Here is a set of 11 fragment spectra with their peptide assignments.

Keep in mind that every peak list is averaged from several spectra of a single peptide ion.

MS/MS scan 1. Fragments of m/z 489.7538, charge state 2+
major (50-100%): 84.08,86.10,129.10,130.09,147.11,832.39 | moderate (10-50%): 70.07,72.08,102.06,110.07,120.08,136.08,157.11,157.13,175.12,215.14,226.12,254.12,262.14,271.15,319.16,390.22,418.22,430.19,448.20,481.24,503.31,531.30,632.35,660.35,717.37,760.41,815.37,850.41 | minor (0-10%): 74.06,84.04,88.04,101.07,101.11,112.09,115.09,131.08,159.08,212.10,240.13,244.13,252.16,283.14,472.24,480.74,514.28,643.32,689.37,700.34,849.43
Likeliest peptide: RNFIEGDK (99%)
Formula: C42H67N13O14
Matched intensity: 77%
Protein: Multidrug resistance protein MdtE (mdtE, P37636)
Fragment annotation: 147.11 y1 | 262.14 y2 | 319.16 y3 | 448.20 y4 | 271.15 b2 | 418.22 b3 | 531.30 b4 | 660.35 b5 | 717.37 b6 | 832.39 b7 | 129.10 y1-H2O | 130.09 y1-NH3 | 244.13 y2-H2O | 430.19 y4-H2O | 254.12 b2-NH3 | 514.28 b4-NH3 | 643.32 b5-NH3 | 700.34 b6-NH3 | 815.37 b7-NH3 | 390.22 a3 | 503.31 a4 | 632.35 a5 | 689.37 a6 | 480.74 prec-H2O^2 | 481.24 prec-NH3^2 | 84.04 imm(E-H2O) | 84.08 imm(K-NH3) | 86.10 imm(L/I) | 88.04 imm(D) | 101.11 imm(K) | 102.06 imm(E) | 112.09 imm(R-NH3) | 120.08 imm(F)

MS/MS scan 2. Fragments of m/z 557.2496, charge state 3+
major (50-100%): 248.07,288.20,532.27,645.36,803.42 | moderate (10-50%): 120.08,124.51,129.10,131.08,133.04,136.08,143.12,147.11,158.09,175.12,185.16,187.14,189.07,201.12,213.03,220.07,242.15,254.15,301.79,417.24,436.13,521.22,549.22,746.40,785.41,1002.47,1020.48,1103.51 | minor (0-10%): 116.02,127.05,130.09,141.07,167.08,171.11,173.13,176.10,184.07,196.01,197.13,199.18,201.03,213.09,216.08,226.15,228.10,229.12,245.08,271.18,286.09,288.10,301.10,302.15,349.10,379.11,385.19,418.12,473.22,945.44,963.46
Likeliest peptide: SC(+57.02)MGLTGC(+57.02)GTIDELR (99%)
Formula: C65H112N20O25S3
Matched intensity: 69%
Protein: Inosine-5'-monophosphate dehydrogenase (guaB, P0ADG7)
Fragment annotation: 175.12 y1 | 288.20 y2 | 417.24 y3 | 532.27 y4 | 645.36 y5 | 746.40 y6 | 803.42 y7 | 963.46 y8 | 1020.48 y9 | 248.07 b2 | 379.11 b3 | 436.13 b4 | 549.22 b5 | 158.09 y1-NH3 | 271.18 y2-NH3 | 785.41 y7-H2O | 945.44 y8-H2O | 473.22 y8-H2O^2 | 1002.47 y9-H2O | 1103.51 y10-H2O | 418.12 b4-H2O | 220.07 a2 | 521.22 a5 | 143.12 int(GL-CO) | 171.11 int(GL) | 189.07 int(MG) | 201.12 int(ID-CO) | 229.12 int(ID) | 245.08 int(DE) | 302.15 int(MGL) | 349.10 int(C(+57.02)MG) | 133.04 imm(C(cam))

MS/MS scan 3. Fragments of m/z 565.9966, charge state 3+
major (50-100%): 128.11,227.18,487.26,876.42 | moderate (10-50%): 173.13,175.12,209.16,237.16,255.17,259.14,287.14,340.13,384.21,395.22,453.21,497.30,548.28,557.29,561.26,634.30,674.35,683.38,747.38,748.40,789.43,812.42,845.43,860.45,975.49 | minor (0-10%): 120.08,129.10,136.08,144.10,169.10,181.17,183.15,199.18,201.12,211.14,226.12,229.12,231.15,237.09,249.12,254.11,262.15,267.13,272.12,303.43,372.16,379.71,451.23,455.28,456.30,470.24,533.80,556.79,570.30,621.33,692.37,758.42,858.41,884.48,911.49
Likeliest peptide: SIKDRLVPIIADEAR (90%)
Formula: C74H130N22O23
Matched intensity: 6%
Protein: Pyruvate dehydrogenase E1 component (aceE, P0AFG8)
Fragment annotation: 175.12 y1 | 561.26 y5 | 674.35 y6 | 884.48 y8 | 201.12 b2 | 455.28 b8^2 | 173.13 a2

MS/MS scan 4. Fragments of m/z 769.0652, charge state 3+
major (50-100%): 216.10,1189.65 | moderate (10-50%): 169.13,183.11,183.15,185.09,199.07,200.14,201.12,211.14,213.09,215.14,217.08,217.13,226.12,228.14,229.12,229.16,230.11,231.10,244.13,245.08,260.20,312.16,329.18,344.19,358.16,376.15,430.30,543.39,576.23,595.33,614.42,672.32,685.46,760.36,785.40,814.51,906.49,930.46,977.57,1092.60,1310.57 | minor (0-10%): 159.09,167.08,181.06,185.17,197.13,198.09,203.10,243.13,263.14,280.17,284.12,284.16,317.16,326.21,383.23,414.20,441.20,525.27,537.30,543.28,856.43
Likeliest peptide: SQLVDEITTEPDYEAALAVLK (99%)
Formula: C102H165N23O37
Matched intensity: 62%
Protein: Thiol peroxidase (tpx, P0A862)
Fragment annotation: 260.20 y2 | 430.30 y4 | 543.39 y5 | 614.42 y6 | 685.46 y7 | 977.57 y9 | 1092.60 y10 | 1189.65 y11 | 595.33 y11^2 | 216.10 b2 | 329.18 b3 | 543.28 b5 | 672.32 b6 | 785.40 b7 | 930.46 y17-H2O^2 | 198.09 b2-H2O | 199.07 b2-NH3 | 312.16 b3-NH3 | 525.27 b5-H2O | 185.09 int(PD-CO) | 197.13 int(IT-H2O) | 203.10 int(TT) | 213.09 int(PD) | 215.14 int(IT) | 217.08 int(DE-CO) | 231.10 int(TE) | 243.13 int(EI) | 245.08 int(DE) | 344.19 int(EIT) | 358.16 int(DEI) | 376.15 int(PDY) | 576.23 int(PDYEA)

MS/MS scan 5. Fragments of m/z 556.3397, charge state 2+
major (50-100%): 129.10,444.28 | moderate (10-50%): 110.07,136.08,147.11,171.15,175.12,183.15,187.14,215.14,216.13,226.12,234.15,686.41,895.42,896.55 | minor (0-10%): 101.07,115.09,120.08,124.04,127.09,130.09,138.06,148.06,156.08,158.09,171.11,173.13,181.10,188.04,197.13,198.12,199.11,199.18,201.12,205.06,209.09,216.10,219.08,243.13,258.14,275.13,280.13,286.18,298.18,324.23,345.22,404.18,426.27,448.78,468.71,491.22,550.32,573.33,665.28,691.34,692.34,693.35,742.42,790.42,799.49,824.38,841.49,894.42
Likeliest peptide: SKPIIEPLSK (99%)
Formula: C51H90N12O15
Matched intensity: 45%
Protein: Ubiquinone/menaquinone biosynthesis C-methyltransferase UbiE (ubiE, P0A887)
Fragment annotation: 147.11 y1 | 234.15 y2 | 444.28 y4 | 573.33 y5 | 686.41 y6 | 799.49 y7 | 896.55 y8 | 448.78 y8^2 | 216.13 b2 | 426.27 b4 | 129.10 y1-H2O | 130.09 y1-NH3 | 198.12 b2-H2O | 199.11 b2-NH3 | 298.18 int(PLS) | 324.23 int(PII) | 550.32 int(PIIEP)

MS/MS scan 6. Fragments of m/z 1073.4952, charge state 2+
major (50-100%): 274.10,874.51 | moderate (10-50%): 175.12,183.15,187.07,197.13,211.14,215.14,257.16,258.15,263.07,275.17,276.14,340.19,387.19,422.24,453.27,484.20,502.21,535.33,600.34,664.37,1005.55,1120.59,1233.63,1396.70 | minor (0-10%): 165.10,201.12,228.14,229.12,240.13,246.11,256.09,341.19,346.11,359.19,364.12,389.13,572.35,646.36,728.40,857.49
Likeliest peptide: SGEIDM(+15.99)TYNNMPIELFQK (99%)
Formula: C93H144N22O32S2
Matched intensity: 87%
Fragment annotation: 275.17 y2 | 422.24 y3 | 535.33 y4 | 664.37 y5 | 874.51 y7 | 1005.55 y8 | 1233.63 y10 | 1396.70 y11 | 274.10 b3 | 387.19 b4 | 502.21 b5 | 257.16 y2-H2O | 258.15 y2-NH3 | 646.36 y5-H2O | 256.09 b3-H2O | 484.20 b5-H2O | 246.11 a3 | 359.19 a4 | 183.15 int(PI-CO) | 187.07 int(GE) | 201.12 int(ID-CO) | 211.14 int(PI) | 229.12 int(ID) | 263.07 int(DM(+15.99)) | 276.14 int(FQ) | 340.19 int(PIE) | 346.11 int(DM(+15.99)T-H2O) | 364.12 int(DM(+15.99)T) | 453.27 int(PIEL) | 600.34 int(PIELF) | 728.40 int(PIELFQ) | 341.19 int(PIE) 13C

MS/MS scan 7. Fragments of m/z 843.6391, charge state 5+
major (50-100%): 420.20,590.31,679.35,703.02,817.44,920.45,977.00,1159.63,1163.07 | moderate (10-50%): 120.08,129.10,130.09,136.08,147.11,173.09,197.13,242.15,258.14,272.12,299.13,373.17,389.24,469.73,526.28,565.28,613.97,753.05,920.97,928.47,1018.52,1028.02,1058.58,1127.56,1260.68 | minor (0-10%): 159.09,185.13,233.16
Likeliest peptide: RLSAC(+57.02)HNVLFTGHQAFLTAEALTSISQTTLQNLSNLEK (90%)
Formula: C183H297N53O59S
Matched intensity: 73%
Protein: D-lactate dehydrogenase (ldhA, P52643)
Fragment annotation: 147.11 y1 | 389.24 y3 | 590.31 y5 | 817.44 y7 | 1058.58 y9 | 1159.63 y10 | 1260.68 y11 | 420.20 b7^2 | 469.73 b8^2 | 526.28 b9^2 | 920.45 b16^2 | 613.97 b16^3 | 977.00 b17^2 | 1127.56 b20^2 | 1163.07 b21^2 | 129.10 y1-H2O | 130.09 y1-NH3 | 258.14 y2-H2O | 928.47 y8-NH3 | 1018.52 b18-H2O^2 | 173.09 int(TA) | 185.13 int(AL) | 242.15 int(LQ) | 272.12 int(AEA) | 373.17 int(TAEA) | 120.08 imm(F)

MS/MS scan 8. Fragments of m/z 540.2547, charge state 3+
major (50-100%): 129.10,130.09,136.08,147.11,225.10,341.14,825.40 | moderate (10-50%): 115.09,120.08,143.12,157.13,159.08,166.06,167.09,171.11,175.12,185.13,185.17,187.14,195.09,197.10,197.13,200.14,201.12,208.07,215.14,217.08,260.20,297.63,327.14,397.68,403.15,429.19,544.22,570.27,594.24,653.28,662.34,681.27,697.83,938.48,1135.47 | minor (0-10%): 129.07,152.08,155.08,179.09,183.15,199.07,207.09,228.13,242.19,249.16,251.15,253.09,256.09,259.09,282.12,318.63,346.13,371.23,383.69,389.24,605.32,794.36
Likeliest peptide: SHGFDHLYGSEELK (99%)
Formula: C72H103N19O24
Matched intensity: 70%
Protein: Phosphoglycerol transferase I (mdoB, P39401)
Fragment annotation: 147.11 y1 | 260.20 y2 | 389.24 y3 | 605.32 y5 | 662.34 y6 | 825.40 y7 | 938.48 y8 | 697.83 y12^2 | 225.10 b2 | 282.12 b3 | 429.19 b4 | 544.22 b5 | 681.27 b6 | 341.14 b6^2 | 794.36 b7 | 397.68 b7^2 | 129.10 y1-H2O | 130.09 y1-NH3 | 242.19 y2-H2O | 371.23 y3-H2O | 207.09 b2-H2O | 197.10 a2 | 653.28 a6 | 167.09 int(HG-CO) | 195.09 int(HG) | 199.07 int(SE-H2O) | 217.08 int(SE) | 251.15 int(HL) | 253.09 int(DH) | 259.09 int(EE) | 346.13 int(SEE) | 403.15 int(GSEE) | 120.08 imm(F) | 136.08 imm(Y)

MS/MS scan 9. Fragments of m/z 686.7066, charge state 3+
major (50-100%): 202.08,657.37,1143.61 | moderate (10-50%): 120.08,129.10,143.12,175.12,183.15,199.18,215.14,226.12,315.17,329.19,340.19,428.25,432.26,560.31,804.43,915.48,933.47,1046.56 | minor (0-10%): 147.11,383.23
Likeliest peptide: SNLIGM(+15.99)GILPLEFPQGVTR (99%)
Formula: C92H152N24O27S
Matched intensity: 83%
Protein: Aconitate hydratase A (acnA, P25516)
Fragment annotation: 175.12 y1 | 432.26 y4 | 560.31 y5 | 657.37 y6 | 329.19 y6^2 | 804.43 y7 | 933.47 y8 | 1046.56 y9 | 1143.61 y10 | 202.08 b2 | 315.17 b3 | 428.25 b4 | 226.12 int(PQ) | 340.19 int(PLE) | 120.08 imm(F)

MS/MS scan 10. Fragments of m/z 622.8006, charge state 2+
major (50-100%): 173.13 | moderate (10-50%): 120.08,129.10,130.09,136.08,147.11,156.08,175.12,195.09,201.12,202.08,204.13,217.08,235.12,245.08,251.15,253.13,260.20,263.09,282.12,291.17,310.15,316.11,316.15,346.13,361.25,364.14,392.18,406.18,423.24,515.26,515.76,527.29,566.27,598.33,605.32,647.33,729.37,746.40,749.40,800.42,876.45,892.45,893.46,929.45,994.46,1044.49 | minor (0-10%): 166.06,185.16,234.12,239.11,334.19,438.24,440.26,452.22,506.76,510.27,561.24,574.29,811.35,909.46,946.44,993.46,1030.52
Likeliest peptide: SLDEAMASGHVK (99%)
Formula: C51H85N15O19S
Matched intensity: 37%
Protein: Phosphoglucomutase (pgm, P36938)
Fragment annotation: 147.11 y1 | 440.26 y4 | 527.29 y5 | 598.33 y6 | 729.37 y7 | 800.42 y8 | 929.45 y9 | 1044.49 y10 | 201.12 b2 | 316.15 b3 | 129.10 y1-H2O | 130.09 y1-NH3 | 423.24 y4-NH3 | 510.27 y5-NH3 | 173.13 a2 | 282.12 int(SGH) | 316.11 int(DEA)

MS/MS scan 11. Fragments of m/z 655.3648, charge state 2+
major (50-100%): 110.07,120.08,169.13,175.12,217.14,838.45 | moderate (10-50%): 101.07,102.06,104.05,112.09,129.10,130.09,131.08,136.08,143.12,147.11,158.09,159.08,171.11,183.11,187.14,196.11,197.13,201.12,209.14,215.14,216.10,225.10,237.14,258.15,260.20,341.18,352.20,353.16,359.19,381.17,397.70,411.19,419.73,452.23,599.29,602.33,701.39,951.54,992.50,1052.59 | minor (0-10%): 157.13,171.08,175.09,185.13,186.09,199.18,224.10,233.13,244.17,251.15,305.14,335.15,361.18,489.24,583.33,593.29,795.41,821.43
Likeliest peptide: SAVTIHVLQGER (99%)
Formula: C56H96N18O18
Matched intensity: 40%
Protein: Chaperone protein DnaK (dnaK, P0A6Y8)
Fragment annotation: 175.12 y1 | 361.18 y3 | 489.24 y4 | 602.33 y5 | 701.39 y6 | 838.45 y7 | 419.73 y7^2 | 951.54 y8 | 1052.59 y9 | 159.08 b2 | 258.15 b3 | 359.19 b4 | 158.09 y1-NH3 | 821.43 y7-NH3 | 341.18 b4-H2O | 131.08 a2 | 352.20 int(TIH) | 101.07 imm(Q) | 102.06 imm(E) | 110.07 imm(H) | 112.09 imm(R-NH3)

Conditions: Taxonomy: Escherichia coli. Frag. method: HCD.